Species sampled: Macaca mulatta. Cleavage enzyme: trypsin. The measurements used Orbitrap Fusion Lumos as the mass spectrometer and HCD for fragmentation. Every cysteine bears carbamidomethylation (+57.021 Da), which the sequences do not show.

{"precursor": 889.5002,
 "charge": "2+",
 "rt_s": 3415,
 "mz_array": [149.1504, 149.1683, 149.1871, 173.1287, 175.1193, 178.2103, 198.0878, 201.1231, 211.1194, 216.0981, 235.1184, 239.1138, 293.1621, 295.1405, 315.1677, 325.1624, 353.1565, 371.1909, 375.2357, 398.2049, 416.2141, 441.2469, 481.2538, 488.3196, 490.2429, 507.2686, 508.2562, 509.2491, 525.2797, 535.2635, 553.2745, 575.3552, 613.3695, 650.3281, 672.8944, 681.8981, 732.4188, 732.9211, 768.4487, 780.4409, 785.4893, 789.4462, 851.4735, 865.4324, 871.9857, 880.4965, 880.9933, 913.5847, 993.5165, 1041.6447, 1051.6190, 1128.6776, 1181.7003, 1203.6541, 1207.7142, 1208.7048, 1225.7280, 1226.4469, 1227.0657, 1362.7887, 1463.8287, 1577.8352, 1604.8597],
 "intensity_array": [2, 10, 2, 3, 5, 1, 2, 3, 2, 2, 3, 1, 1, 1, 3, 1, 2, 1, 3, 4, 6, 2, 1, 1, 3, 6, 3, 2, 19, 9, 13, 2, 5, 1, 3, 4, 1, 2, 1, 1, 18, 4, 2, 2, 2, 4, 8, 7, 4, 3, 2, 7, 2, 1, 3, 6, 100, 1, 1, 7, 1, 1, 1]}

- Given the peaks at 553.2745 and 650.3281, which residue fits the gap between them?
  It works out to 97.0536, which fits proline (P) (residue mass 97.0528).

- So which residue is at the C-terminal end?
  Residue: arginine (R).

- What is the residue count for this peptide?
  It has 16 residues.

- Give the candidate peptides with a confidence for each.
  SINTHPSQKPLSITVR
Posterior probability: 99%

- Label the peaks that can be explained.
  173.13 a2, 175.12 y1, 198.09 int(NT-H2O), 201.12 b2, 211.12 int(TH-CO), 216.10 int(NT), 235.12 int(HP), 239.11 int(TH), 315.17 b3, 353.16 int(NTH), 375.24 y3, 398.20 b4-H2O, 416.21 b4, 441.25 int(PSQK), 488.32 y4, 525.28 a5, 535.26 b5-H2O, 553.27 b5, 575.36 y5, 613.37 y11++, 650.33 b6, 672.89 y12-H2O++, 681.90 y12++, 732.42 y13++, 732.92 y13++ M+1, 780.44 y14-H2O++, 785.49 y7, 789.45 y14++, 880.50 prec-H2O++, 880.99 prec-NH3++, 913.58 y8, 993.52 b9, 1041.64 y9, 1128.68 y10, 1203.65 b11, 1207.71 y11-H2O, 1208.70 y11-NH3, 1225.73 y11, 1362.79 y12, 1463.83 y13